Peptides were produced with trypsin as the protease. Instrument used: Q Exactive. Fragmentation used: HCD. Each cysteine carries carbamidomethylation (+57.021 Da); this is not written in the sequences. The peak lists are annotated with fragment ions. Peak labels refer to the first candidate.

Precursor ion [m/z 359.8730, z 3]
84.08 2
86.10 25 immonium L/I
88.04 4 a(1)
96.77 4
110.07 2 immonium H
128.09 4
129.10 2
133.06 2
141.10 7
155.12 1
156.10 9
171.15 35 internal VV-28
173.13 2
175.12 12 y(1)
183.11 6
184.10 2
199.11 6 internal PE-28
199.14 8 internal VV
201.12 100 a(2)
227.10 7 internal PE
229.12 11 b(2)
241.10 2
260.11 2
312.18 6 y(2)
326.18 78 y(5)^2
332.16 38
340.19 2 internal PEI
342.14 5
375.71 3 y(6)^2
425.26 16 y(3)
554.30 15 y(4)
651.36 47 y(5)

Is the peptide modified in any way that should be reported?
None.

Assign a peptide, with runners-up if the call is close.
DIVVPEIHR
Confidence: 99%